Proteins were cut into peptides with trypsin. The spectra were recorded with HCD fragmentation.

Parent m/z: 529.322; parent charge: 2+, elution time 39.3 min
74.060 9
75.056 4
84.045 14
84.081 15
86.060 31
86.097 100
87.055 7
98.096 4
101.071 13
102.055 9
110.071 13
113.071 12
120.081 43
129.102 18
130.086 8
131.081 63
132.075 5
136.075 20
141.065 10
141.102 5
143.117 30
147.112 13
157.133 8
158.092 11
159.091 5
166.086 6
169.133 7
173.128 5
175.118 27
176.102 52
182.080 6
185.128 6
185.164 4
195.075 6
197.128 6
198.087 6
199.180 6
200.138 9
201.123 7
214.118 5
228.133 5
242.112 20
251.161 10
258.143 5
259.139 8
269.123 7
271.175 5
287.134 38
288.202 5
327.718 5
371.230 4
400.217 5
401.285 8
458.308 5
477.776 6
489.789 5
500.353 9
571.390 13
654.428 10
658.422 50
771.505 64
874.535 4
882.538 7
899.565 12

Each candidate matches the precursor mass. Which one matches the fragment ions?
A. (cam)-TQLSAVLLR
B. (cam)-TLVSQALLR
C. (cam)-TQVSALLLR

A

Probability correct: 0.85
Identified fragments: 86.097 (imm(L/I)), 771.505 (y7), 131.081 (a1), 658.422 (y6), 287.134 (b2), 175.118 (y1), 84.045 (imm(Q-NH3)), 571.390 (y5), 101.071 (imm(Q)), 899.565 (y8), 158.092 (y1-NH3), 500.353 (y4), 74.060 (imm(T)), 259.139 (a2), 401.285 (y3), 201.123 (internal-LS), 269.123 (b2-H2O), 882.538 (y8-NH3), 258.143 (internal-SAV), 173.128 (internal-LS-CO), 271.175 (y2-NH3), 288.202 (y2), 400.217 (b3), 371.230 (internal-LSAV)